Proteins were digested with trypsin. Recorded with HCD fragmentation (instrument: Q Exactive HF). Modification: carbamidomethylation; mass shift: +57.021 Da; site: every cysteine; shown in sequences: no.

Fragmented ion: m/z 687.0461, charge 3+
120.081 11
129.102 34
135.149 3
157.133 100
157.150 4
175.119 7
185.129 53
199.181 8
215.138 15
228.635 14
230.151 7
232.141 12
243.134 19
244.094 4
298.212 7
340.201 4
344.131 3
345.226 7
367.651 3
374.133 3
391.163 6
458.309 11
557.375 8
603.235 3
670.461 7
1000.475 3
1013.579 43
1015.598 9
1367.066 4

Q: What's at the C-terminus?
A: Arginine, R.

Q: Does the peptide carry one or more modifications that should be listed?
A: The answer is no.

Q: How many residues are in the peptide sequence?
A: The peptide is 18 residues long.

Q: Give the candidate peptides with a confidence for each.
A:
1. ALIEFDQTKPMDIVLIGR, 99%

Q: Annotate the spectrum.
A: 175.119: y1 +R, 232.141: y2 +G, 345.226: y3 +I, 458.309: y4 +L, 557.375: y5 +V, 670.461: y6 +I, 1013.579: y9 +PMD, 185.129: b2 +AL, 298.212: b3 +I, 157.133: a2, 215.138: internal-IE-CO, 230.151: internal-TK, 243.134: internal-IE, 244.094: internal-DQ, 391.163: internal-FDQ, 120.081: immonium F

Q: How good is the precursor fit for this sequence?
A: Taking 687.0467 as the calculated m/z, the error equals -0.9 ppm.

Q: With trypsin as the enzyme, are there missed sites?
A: No missed cleavages.